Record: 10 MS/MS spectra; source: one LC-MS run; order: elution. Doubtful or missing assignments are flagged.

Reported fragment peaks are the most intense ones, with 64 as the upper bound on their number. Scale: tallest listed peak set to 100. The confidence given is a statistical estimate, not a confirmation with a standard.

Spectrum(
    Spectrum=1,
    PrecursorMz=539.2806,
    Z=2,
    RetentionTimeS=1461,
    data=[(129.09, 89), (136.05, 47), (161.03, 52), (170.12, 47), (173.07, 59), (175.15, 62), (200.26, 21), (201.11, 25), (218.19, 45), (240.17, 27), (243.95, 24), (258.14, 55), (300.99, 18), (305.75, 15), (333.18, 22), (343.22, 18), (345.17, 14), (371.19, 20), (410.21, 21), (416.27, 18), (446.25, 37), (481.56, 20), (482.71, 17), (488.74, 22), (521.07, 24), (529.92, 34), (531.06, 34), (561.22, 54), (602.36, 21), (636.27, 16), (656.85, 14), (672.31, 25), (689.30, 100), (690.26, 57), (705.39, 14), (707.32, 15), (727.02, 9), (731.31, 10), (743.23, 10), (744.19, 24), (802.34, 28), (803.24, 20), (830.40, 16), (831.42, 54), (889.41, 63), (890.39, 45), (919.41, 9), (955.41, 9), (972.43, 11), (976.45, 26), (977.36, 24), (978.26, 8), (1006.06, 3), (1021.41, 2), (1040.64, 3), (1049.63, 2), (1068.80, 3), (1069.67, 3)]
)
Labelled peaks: a2 161.03, y1 175.15, b3-H2O 258.14, y3 333.18, y6++ 345.17, b4-H2O 371.19, y4 446.25, y9++ 488.74, precursor-H2O++ 529.92, precursor-NH3++ 531.06, y5 561.22, y6-NH3 672.31, y6 689.30, y6 iso1 690.26, y7 802.34, y8 889.41, y8 iso1 890.39, y9 976.45
Candidate peptides:
#1 TSSIQDLASR	99%
Precursor mass error: +0.4 ppm
Backbone bonds with an ion: 8 of 9
Residues whose order the peaks leave open: A8-S9

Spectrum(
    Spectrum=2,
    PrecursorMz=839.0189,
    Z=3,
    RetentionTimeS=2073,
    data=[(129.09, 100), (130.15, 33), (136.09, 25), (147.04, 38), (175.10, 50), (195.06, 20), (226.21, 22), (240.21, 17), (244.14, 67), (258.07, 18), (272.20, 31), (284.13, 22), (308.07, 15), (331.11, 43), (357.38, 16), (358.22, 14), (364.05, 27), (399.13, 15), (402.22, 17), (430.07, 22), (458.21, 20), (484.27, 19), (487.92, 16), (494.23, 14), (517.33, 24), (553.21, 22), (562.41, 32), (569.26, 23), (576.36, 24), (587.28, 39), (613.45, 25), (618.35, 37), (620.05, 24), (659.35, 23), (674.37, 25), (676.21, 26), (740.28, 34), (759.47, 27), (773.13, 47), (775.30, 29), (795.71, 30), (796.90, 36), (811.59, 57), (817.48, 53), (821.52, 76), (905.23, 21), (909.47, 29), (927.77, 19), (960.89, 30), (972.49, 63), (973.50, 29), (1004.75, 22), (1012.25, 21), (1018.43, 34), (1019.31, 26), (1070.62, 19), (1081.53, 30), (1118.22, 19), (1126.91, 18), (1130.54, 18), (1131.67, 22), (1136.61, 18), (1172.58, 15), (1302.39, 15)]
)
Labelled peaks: none made
Candidate peptides: no confident match

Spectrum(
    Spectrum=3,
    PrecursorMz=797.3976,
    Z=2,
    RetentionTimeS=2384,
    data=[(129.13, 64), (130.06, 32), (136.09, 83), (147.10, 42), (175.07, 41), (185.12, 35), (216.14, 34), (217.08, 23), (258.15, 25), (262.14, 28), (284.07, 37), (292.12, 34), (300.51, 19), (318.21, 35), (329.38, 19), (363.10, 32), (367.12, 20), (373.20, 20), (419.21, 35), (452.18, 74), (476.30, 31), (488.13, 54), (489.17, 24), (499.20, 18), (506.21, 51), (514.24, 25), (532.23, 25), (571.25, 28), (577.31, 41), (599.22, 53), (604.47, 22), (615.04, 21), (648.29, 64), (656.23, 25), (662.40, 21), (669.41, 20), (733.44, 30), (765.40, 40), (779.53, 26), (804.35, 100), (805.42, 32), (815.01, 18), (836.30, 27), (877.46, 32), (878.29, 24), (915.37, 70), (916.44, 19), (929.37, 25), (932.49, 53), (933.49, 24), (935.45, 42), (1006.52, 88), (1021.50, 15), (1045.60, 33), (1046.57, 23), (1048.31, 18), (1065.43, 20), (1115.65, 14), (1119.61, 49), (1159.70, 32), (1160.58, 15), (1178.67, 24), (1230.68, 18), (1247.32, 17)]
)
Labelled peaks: y1-H2O 129.13, y1 147.10, y3 318.21, y4 419.21, y5 506.21, y11-H2O++ 514.24, b5-NH3 532.23, y12-H2O++ 571.25, y6 577.31, y7 648.29, b6 662.40, y9 804.35, y9 iso1 805.42, b9-NH3 929.37, y10 932.49, y10 iso1 933.49, y11 1045.60, y11 iso1 1046.57, y12 1159.70, y12 iso1 1160.58
Candidate peptides:
#1 GEFTNLQGVAASTNGK	99%
Precursor mass error: +0.8 ppm
Backbone bonds with an ion: 10 of 15
Residues whose order the peaks leave open: G1-T4, G8-V9, N14-G15

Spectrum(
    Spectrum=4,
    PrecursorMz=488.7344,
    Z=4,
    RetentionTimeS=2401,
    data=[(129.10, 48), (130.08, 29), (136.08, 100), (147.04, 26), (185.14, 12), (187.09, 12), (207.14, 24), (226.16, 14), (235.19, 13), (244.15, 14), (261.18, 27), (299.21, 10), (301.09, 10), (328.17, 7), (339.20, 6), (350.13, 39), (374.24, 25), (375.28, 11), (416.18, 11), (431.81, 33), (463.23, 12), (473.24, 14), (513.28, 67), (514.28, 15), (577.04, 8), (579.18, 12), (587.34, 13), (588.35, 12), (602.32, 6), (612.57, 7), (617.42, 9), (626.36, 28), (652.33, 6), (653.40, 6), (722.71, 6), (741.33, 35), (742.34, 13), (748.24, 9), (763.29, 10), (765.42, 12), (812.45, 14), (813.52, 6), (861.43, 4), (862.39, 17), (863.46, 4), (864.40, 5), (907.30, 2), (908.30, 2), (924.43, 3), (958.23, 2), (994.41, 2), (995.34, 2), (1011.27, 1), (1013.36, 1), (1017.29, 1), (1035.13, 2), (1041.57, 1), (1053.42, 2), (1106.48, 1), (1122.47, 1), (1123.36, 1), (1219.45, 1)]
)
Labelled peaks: y1-H2O 129.10, imm. Y 136.08, y1 147.04, y2-NH3 244.15, y2 261.18, a2 299.21, y3 374.24, y7++ 416.18, y4 473.24, b4 579.18, b9-H2O++ 617.42, b9++ 626.36, b5 765.42, y7-H2O 812.45, b6-H2O 861.43, b6-NH3 862.39, b6-NH3 iso1 863.46, b7 994.41, b8 1122.47
Candidate peptides:
#1 YYHDWNDKEIDVLNK	99%
Precursor mass error: -1.4 ppm
Backbone bonds with an ion: 9 of 14
Residues whose order the peaks leave open: Y1-D4, N6-D7, I10-D11

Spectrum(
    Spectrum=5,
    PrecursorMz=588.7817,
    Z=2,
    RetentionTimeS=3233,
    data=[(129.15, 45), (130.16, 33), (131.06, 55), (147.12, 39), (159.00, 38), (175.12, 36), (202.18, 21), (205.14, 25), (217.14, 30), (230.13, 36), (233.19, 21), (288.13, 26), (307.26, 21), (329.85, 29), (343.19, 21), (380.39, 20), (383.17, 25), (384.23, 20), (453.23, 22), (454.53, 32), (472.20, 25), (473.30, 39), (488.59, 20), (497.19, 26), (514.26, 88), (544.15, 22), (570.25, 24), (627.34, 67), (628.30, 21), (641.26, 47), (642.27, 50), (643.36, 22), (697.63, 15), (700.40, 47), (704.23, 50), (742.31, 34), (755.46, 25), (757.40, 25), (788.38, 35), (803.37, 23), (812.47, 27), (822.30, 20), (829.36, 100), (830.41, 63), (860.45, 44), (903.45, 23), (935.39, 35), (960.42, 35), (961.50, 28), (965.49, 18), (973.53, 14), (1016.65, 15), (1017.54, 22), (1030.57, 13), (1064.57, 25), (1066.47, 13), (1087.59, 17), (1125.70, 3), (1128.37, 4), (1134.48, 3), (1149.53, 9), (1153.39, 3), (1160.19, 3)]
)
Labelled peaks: y1 175.12, b2 217.14, y2 288.13, y4-NH3 497.19, y4 514.26, y5 627.34, y5 iso1 628.30, y6 742.31, y7 829.36, y7 iso1 830.41, y8 960.42
Candidate peptides:
#1 DTMSDLPEIR	98%
Precursor mass error: -0.3 ppm
Backbone bonds with an ion: 7 of 9
Residues whose order the peaks leave open: D1-T2, P7-E8

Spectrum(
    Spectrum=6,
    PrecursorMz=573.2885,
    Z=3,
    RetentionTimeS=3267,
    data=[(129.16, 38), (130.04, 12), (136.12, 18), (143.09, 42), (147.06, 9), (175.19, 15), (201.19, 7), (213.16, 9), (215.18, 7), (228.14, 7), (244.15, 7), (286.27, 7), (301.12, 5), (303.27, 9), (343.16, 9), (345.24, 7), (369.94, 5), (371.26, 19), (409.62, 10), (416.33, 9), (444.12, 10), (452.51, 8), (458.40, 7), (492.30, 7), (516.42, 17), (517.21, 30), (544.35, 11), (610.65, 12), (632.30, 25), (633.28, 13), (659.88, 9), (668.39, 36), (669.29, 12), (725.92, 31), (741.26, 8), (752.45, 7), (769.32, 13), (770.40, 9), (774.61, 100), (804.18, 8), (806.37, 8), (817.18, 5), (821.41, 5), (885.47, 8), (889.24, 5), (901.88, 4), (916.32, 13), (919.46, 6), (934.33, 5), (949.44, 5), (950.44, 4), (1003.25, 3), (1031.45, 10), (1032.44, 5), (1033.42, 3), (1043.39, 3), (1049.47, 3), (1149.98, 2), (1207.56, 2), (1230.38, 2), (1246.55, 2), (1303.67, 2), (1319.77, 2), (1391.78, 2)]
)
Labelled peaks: a2 143.09, y1 175.19, y2-NH3 286.27, y2 303.27, y3 416.33, y4 517.21, y10++ 610.65, y5 632.30, y5 iso1 633.28, y11++ 668.39, y12++ 725.92, b7 769.32, b7 iso1 770.40, y13++ 774.61, y8 949.44
Candidate peptides:
#1 GIPDDRDGLFDTIQR	99%
Precursor mass error: +0.3 ppm
Backbone bonds with an ion: 10 of 14
Residues whose order the peaks leave open: G1-I2, R6-D7, G8-F10

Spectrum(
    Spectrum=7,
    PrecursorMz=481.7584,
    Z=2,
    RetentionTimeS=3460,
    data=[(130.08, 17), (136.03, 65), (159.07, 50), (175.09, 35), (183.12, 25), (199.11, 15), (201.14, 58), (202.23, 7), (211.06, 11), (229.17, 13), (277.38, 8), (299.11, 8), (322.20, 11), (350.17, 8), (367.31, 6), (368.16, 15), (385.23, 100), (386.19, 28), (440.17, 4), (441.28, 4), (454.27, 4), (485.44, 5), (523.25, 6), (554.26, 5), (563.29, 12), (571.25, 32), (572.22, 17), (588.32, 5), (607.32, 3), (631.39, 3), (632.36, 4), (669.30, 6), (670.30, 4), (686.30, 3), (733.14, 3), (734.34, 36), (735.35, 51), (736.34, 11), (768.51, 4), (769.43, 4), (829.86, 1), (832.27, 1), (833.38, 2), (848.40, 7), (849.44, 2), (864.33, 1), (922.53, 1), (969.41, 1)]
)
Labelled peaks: imm. Y 136.03, imm. W 159.07, y1 175.09, a2 201.14, b2-H2O 211.06, b2 229.17, y3-H2O 367.31, y3-NH3 or y5++ 368.16, y3 385.23, y3 iso1 386.19, y4-NH3 554.26, y4 571.25, y5 734.34, y6 833.38
Candidate peptides:
#1 EVYWPLR	85%
Precursor mass error: +0.1 ppm
Backbone bonds with an ion: 5 of 6
Residues whose order the peaks leave open: P5-L6

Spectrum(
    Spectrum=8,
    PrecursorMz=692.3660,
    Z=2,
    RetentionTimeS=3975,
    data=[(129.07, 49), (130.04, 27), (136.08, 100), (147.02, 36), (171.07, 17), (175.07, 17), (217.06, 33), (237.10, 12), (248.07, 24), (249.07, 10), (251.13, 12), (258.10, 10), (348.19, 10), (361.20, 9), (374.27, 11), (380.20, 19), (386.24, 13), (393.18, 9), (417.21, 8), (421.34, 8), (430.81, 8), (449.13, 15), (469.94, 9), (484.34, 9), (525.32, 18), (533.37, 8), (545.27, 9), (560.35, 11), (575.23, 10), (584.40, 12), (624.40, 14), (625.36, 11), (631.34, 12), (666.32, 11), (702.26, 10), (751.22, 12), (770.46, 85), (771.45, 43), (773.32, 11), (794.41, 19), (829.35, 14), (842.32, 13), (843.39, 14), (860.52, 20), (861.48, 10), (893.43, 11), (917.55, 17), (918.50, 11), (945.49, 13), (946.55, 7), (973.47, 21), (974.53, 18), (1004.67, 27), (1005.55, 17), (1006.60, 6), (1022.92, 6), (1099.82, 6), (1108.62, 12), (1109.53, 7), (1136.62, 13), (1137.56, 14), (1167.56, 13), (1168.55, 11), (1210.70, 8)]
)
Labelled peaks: a1 129.07, imm. Y 136.08, y1 147.02, y2 248.07, b8++ 430.81, b4 484.34, b5 631.34, b6 702.26, b7 773.32, b8-H2O 842.32, b8-NH3 843.39, b8 860.52, b8 iso1 861.48, a9 945.49, b9 973.47, b10 1136.62, y11-NH3 1210.70
Candidate peptides:
#1 RDIVFAASLYTQ	95%
Precursor mass error: -1.4 ppm
Backbone bonds with an ion: 8 of 11
Residues whose order the peaks leave open: R1-V4

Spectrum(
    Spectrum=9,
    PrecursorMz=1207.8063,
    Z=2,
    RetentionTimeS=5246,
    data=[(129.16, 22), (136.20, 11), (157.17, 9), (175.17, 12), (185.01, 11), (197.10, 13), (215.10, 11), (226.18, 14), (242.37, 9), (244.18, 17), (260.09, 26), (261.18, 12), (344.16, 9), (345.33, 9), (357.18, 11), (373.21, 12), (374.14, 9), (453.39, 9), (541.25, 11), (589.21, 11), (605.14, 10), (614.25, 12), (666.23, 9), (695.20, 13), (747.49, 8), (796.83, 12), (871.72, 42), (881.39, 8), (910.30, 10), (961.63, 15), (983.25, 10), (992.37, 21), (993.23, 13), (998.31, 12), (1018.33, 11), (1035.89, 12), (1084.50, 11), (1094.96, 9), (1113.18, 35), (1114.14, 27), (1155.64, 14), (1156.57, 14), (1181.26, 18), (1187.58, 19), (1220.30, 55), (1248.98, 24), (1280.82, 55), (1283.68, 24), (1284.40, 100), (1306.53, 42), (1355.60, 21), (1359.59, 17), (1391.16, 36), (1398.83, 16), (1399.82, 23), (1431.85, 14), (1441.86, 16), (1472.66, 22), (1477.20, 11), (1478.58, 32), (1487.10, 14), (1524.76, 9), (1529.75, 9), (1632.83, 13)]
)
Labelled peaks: none made
Candidate peptides: not identified

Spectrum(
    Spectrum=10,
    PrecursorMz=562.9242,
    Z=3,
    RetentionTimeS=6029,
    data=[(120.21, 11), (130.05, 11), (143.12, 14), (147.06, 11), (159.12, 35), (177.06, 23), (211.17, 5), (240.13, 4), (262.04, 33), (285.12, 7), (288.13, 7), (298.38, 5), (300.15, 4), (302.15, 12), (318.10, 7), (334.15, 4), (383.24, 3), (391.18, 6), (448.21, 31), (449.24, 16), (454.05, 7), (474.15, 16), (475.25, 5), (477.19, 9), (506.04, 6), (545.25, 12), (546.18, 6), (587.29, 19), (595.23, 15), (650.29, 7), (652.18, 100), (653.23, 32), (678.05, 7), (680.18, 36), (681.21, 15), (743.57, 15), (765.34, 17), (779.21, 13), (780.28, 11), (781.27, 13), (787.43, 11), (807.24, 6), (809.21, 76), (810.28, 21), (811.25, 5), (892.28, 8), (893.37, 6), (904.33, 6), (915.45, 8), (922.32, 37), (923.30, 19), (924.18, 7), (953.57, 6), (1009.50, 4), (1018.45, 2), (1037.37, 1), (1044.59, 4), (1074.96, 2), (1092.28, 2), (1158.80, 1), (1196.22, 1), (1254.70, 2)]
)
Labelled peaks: none made
Candidate peptides: no peptide assigned

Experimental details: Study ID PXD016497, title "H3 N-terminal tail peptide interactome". Organism: Xenopus laevis. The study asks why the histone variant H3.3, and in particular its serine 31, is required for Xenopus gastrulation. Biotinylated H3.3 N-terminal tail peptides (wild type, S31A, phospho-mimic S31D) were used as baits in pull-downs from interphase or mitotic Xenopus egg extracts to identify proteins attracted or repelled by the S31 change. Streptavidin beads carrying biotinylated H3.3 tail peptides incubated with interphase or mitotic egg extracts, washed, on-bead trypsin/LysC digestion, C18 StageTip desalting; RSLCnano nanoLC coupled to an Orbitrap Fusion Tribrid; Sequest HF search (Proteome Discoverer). Sample details: material: egg extract; extract: biotinylated H3.3 N-terminal tail peptide pull-down, streptavidin beads. For digestion, trypsin was used. Which fragmentation method? HCD. Fragment masses are of low resolution, good to about 0.5 m/z.